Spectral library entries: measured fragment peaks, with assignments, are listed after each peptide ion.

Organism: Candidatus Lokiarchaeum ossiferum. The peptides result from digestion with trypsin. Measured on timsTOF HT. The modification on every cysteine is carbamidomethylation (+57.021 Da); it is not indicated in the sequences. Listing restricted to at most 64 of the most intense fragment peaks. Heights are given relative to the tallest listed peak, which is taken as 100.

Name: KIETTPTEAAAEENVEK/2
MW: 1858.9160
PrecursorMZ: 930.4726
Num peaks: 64
210.024 23
242.183 22 b2
246.067 16
365.018 28
371.231 26 b3
442.230 21 b8-NH3++
473.209 20
473.244 20
529.292 19
573.319 28 b5
573.329 59
618.309 24 y5
620.257 20
621.886 34
637.314 19
653.303 17
654.330 21
669.369 23
673.291 28
676.336 21
677.275 21
690.298 19
710.391 23
729.298 28
729.343 19 y6-H2O
739.848 15
745.338 16
747.348 33 y6
747.837 25
748.359 100
750.369 27
790.368 19
792.375 21
805.424 23
809.752 26
810.893 21
818.380 24 y7
818.402 27
858.916 17
866.417 16 y16++
908.955 16
913.460 28
919.893 22
921.454 26 precursor-H2O++
921.952 35 precursor-NH3++
922.456 45 precursor-NH3++ M+1
925.218 19
932.457 16
932.918 23
948.397 17
959.427 17
960.438 17
975.417 31
1004.482 24
1005.517 15
1113.599 17 b11
1190.569 26 y11
1242.611 22 b12
1242.637 33
1288.632 34
1377.589 29
1494.691 20
1494.709 22
1619.758 23
Conf.: 0.99

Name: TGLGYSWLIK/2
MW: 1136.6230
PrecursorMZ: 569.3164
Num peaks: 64
240.171 4
260.201 3 y2
285.196 5
329.180 9 b4
355.176 3
360.168 3
363.198 9
373.195 4
373.276 3 y3
419.187 8
425.228 6 y7-NH3++
429.210 4
446.237 5
451.236 3
465.264 3
475.233 3
482.208 4
490.789 5
494.202 10 int GYSW
509.796 3 y9-H2O++
529.799 5
539.297 6
550.807 5
553.818 5
559.364 8 y4
560.317 3 precursor-H2O++
560.813 4 precursor-NH3++
571.195 3
575.255 3
588.362 5
592.677 4
607.286 8
618.328 4
646.393 26 y5
647.350 4
676.329 4
702.359 5
720.362 5
720.380 4
759.383 3
791.448 4 y6-H2O
793.474 3
797.354 3
800.395 4
806.462 3
809.428 6
809.454 29 y6
810.441 4
810.472 4
811.468 4
823.449 4
846.448 3
860.436 3 b8-H2O
866.479 100 y7
867.467 10
870.367 3
872.410 8
914.462 5
961.556 4 y8-H2O
979.549 15
979.564 5 y8
980.564 10
1036.590 11 y9
1037.577 8
Conf.: 0.99

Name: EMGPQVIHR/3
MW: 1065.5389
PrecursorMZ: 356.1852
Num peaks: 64
195.073 5
200.137 3
233.087 4
244.811 2
250.818 3
251.492 3
252.143 3
255.141 3
283.129 3
283.136 4
295.140 5
295.149 3 y2-NH3
296.149 3
312.177 47 y2
313.177 11
317.690 5
318.186 13 y5-NH3++
318.199 3
325.186 7 int PQV
337.187 3
346.690 3
354.205 7
354.216 3
358.194 5
358.380 2
375.223 22 y6++
375.734 4
395.222 8 y7-NH3++
396.171 4
403.734 14 y7++
404.719 4
408.232 9 y3-NH3
414.180 5 int MGPQ
425.246 5
425.262 79 y3
435.248 4
461.252 3
462.237 3
467.290 4
478.266 5
478.284 3
485.260 2
507.299 9 y4-NH3
507.325 2
524.332 88 y4
534.310 5
534.323 5
547.328 3
574.345 4
604.356 3
617.350 4
618.340 6
632.347 3
634.382 3
635.364 73 y5-NH3
650.363 3
652.389 100 y5
654.380 3
662.375 5
749.439 6 y6
749.454 4
806.451 3
806.463 5 y7
806.473 3
Conf.: 0.99

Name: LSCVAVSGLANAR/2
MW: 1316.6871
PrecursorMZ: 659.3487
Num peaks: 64
232.108 4
246.153 1 y2
252.133 3
256.119 1
260.105 3 int CV
270.135 1
270.141 5
315.150 2
329.125 1
331.141 7 int CVA
341.207 1
341.221 5
343.141 23 b3-H2O
347.136 8 int SCV
360.196 5 y3
361.154 12 b3
369.210 8
375.131 1
400.165 6
418.176 15 int SCVA
430.213 4 int CVAV
431.236 13 y4
432.225 5 a4
432.233 1
440.249 5
460.222 9 b4
486.247 2
487.326 1
499.234 5
503.259 6
506.212 1
513.248 9 b5-H2O
517.245 4
519.249 3
531.260 18 b5
539.314 2
544.318 5 y5
559.292 7 y11++
567.301 2
584.318 2 y6-NH3
585.306 2
600.279 2
601.342 34 y6
602.321 1
604.278 2
612.305 2
612.324 3 b6-H2O
630.331 11 b6
631.325 1
650.349 2 precursor-H2O++
657.306 3
671.352 3 y7-NH3
688.375 93 y7
689.354 2
699.348 2 b7-H2O
717.364 1 b7
787.416 3
787.444 69 y8
840.463 1 y9-H2O
858.479 100 y9
904.925 2
957.550 31 y10
1117.576 6 y11
1204.621 2 y12
Conf.: 0.99